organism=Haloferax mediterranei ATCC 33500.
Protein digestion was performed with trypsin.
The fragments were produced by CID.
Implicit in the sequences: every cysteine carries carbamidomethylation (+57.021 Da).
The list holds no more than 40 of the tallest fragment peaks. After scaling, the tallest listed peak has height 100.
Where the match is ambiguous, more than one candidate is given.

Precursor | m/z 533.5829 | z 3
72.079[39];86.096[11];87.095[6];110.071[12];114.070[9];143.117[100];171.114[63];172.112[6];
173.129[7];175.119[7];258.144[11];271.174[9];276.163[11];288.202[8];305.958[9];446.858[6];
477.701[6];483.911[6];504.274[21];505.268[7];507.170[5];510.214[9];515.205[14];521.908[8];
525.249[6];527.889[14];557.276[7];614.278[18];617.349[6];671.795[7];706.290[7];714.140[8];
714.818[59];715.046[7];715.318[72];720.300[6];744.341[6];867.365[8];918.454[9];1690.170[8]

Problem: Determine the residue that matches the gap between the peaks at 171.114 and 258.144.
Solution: Observed difference: 87.030. Matching residue: serine (S). Residue mass: 87.032.

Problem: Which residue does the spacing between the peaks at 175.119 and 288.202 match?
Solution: For a gap of 113.083, the match is leucine or isoleucine (L/I), with residue mass 113.084.

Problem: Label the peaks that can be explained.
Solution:
143.117 → a2
715.318 → y13²⁺ iso1
171.114 → b2
714.818 → y13²⁺
72.079 → V immonium
504.274 → y4
614.278 → y11²⁺
110.071 → H immonium
86.096 → L/I immonium
258.144 → b3
271.174 → y2-NH3
918.454 → y8
288.202 → y2
175.119 → y1

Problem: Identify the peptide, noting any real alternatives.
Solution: AVSNDGHDDALSELR, probability 0.99

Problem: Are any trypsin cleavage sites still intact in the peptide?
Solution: Missed cleavages: none.

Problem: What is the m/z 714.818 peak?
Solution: For m/z 714.818, the assignment is y13²⁺: the last 13 residues (SNDGHDDALSELR), charge 2+.

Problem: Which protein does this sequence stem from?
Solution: SHOCT domain-containing protein (HFX_1908, I3R5U5), residues 88 to 102.

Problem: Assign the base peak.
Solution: m/z: 143.117 | Ion: a2 | Description: the first 2 residues (AV), charge 1+, minus CO